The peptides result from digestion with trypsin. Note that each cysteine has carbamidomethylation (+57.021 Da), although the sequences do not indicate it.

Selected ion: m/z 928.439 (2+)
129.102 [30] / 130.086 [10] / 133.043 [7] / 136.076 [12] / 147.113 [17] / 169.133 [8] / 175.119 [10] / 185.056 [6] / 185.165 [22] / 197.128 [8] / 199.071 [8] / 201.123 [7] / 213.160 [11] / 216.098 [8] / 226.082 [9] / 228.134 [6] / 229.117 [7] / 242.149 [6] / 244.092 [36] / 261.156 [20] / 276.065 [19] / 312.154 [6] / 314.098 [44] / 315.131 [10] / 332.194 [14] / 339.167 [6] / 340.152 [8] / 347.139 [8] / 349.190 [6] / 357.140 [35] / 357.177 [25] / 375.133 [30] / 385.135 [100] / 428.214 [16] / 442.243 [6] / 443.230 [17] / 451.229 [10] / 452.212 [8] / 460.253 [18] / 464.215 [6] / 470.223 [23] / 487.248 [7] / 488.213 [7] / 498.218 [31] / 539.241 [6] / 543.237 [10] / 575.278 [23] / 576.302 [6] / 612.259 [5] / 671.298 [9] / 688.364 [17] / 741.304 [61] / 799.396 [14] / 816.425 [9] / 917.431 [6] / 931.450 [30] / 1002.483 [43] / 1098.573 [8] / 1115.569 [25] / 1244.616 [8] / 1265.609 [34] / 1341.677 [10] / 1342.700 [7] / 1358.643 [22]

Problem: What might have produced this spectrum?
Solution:
  [Gln->pyro-Glu]-QSDAINELADQLDQANK | 0.99

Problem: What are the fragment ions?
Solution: 147.113 y1, 261.156 y2, 332.194 y3, 460.253 y4, 575.278 y5, 688.364 y6, 816.425 y7, 931.450 y8, 1002.483 y9, 1115.569 y10, 1244.616 y11, 1358.643 y12, 199.071 b2, 314.098 b3, 385.135 b4, 498.218 b5, 612.259 b6, 741.304 b7, 129.102 y1-18, 130.086 y1-17, 442.243 y4-18, 443.230 y4-17, 799.396 y7-17, 357.140 a4, 470.223 a5, 201.123 int. LD-28, 216.098 int. NE-28, 226.082 int. NE-18, 228.134 int. IN, 229.117 int. LD, 242.149 int. QL, 244.092 int. NE, 315.131 int. ADQ, 339.167 int. INE-18, 357.177 int. INE, 428.214 int. AINE